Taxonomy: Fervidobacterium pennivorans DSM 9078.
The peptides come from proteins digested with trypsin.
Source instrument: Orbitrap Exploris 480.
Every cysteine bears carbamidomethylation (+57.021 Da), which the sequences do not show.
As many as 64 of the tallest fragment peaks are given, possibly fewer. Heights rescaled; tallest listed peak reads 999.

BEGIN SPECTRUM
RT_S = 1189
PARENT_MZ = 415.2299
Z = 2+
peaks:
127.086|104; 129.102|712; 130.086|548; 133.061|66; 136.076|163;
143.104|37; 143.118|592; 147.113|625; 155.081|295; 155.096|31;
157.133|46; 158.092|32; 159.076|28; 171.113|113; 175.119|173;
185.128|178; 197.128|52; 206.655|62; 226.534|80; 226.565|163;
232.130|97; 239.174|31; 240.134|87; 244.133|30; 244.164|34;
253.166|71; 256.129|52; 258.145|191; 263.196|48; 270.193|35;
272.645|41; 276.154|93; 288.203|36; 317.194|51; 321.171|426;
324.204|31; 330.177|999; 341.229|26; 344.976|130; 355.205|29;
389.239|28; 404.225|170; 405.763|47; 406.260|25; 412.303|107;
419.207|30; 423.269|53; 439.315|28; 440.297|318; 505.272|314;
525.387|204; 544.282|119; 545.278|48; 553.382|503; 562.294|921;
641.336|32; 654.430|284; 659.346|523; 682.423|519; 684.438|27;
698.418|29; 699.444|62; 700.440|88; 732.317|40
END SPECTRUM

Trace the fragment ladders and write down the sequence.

Precursor m/z 415.2299, charge 2+, neutral mass 828.445 Da.

y ladder as read from the C-terminus, with water plus a proton (19.018) as the base:
y1 175.119: +156.101 = R
y3 317.194: +142.075 = perhaps A + A
y4 404.225: +87.031 = S
y5 505.272: +101.047 = T
y6 562.294: +57.022 = G
y7 659.346: +97.052 = P
Final y -> MH+: 170.11 = a gap (could be A + V, or G + L/I, in either order)

What the steps support is <gap 170.11>PGTS<gap 142.075>R; they leave the rest open.

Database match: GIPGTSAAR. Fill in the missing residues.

GI weighs 170.106, for the gap of 170.11.
AA weighs 142.074, for the gap of 142.075.
Whole peptide: calculated 828.445 Da, measured 828.445.

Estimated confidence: 99%
Fragment ions: 175.119 (y1), 317.194 (y3), 404.225 (y4), 505.272 (y5), 562.294 (y6), 659.346 (y7), 330.177 (y7++), 171.113 (b2), 158.092 (y1-NH3), 244.133 (y5-H2O++), 544.282 (y6-H2O), 272.645 (y6-H2O++), 641.336 (y7-H2O), 321.171 (y7-H2O++), 143.118 (a2), 127.086 (int(PG-CO)), 155.081 (int(PG)), 159.076 (int(GT)), 256.129 (int(PGT))